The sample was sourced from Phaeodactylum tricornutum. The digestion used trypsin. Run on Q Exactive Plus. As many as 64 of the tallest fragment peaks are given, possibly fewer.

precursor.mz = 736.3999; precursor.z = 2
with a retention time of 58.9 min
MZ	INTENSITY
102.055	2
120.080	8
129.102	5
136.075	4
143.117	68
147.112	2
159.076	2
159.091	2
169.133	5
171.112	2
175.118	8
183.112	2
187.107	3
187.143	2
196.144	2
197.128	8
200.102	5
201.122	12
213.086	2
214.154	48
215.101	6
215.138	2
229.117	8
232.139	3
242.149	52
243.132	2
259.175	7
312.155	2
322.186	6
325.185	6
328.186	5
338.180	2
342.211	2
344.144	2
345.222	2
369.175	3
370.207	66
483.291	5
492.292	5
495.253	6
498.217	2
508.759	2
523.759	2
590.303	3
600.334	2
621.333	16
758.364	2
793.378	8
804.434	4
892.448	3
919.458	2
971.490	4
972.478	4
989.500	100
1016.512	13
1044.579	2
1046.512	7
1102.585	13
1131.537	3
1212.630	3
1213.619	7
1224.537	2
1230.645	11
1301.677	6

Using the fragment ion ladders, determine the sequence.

Charge 2+ and m/z 736.3999 put the neutral mass of the precursor at 1470.785 Da.

y-ion ladder, read starting at the C-terminus, from H2O plus a proton (19.018):
y1 175.118: +156.100 = R
y2 232.139: +57.021 = G
y3 345.222: +113.083 = L/I
y4 492.292: +147.070 = F
y5 621.333: +129.041 = E
y7 793.378: +172.045 = a gap consistent with D + G
y8 892.448: +99.070 = V
y9 989.500: +97.052 = P
y10 1102.585: +113.085 = L/I
y11 1230.645: +128.060 = Q
y12 1301.677: +71.032 = A
Final y -> MH+: 170.12 = L/I with the terminal +57.02

The b ions, taken from the N-terminus, build up from a proton (1.007):
b1 171.112: +170.105 = L/I with the terminal +57.02
b2 242.149: +71.037 = A
b3 370.207: +128.058 = Q
b4 483.291: +113.084 = L/I

Together the steps give (cam)-LAQLPV<172.045>EFLGR, with each open stretch written as its mass. Mass does not tell L from I, so L stands for either.

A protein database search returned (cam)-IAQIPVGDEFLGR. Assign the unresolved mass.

172.045 = GD (calculated 172.048)
The peptide's calculated mass is 1470.783 Da.

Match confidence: 90%
Labelled peaks: 175.118 is y1; 232.139 is y2; 345.222 is y3; 492.292 is y4; 621.333 is y5; 793.378 is y7; 892.448 is y8; 989.500 is y9; 495.253 is y9^2; 1102.585 is y10; 1230.645 is y11; 1301.677 is y12; 171.112 is b1; 242.149 is b2; 370.207 is b3; 483.291 is b4; 971.490 is y9-18; 972.478 is y9-17; 1212.630 is y11-18; 1213.619 is y11-17; 143.117 is a1; 214.154 is a2; 342.211 is a3; 169.133 is int. PV-28; 197.128 is int. PV; 200.102 is int. AQ; 369.175 is int. PVGD; 498.217 is int. PVGDE; 102.055 is imm. E; 120.080 is imm. F